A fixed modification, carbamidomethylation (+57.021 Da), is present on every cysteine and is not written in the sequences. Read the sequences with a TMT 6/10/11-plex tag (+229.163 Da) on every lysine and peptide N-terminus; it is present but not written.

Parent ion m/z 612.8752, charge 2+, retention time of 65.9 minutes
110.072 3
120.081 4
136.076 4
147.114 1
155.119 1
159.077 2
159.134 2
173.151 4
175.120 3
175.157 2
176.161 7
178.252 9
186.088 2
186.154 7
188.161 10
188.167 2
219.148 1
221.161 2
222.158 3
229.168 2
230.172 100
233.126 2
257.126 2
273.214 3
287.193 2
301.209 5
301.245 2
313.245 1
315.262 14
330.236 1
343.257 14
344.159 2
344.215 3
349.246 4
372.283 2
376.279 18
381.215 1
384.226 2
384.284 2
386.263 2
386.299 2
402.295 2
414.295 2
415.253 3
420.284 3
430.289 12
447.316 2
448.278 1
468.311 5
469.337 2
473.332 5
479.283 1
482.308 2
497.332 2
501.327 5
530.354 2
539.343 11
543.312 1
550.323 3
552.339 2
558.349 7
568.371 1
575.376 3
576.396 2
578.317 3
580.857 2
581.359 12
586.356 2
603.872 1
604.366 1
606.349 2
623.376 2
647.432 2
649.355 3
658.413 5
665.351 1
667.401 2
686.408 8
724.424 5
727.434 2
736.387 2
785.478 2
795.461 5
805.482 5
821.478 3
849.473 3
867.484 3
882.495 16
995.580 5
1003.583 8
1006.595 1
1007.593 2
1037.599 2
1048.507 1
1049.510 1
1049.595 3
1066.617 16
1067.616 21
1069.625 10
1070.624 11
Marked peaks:
y1 376.279
y2 539.343
y3 667.401
y4 724.424
y5 795.461
y6 882.495
b1 343.257
b2 430.289
b3 501.327
b4 558.349
b5 686.408
b6 849.473
a1 315.262
a2 402.295
a3 473.332
a4 530.354
a5 658.413
a6 821.478
parent-H2O++ 603.872
parent-NH3++ 604.366
AGQ internal 257.126
SAGQ internal 344.159
immonium Y 136.076
tag ion 230.172
Top candidate: ISAGQYK
Reliability: 99%
Also possible: none close
Molecular formula: C50[13C]8H95N11[15N]2O15
Calculated mass: 1223.7280 Da
From protein: CRISPR-associated endoribonuclease (Dhaf_3942, B8FSG8)
Measured neutral mass: 1223.736 Da

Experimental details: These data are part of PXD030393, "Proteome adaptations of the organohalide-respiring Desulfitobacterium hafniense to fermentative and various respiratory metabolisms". The sample material stems from Desulfitobacterium hafniense DCB-2. Experimental condition: strain: DCB-2; material: cells; extract: OFF-Gel peptide fraction; fraction: 12. For digestion, trypsin was used. Fragmentation was carried out by HCD, with Orbitrap Fusion Lumos as the instrument.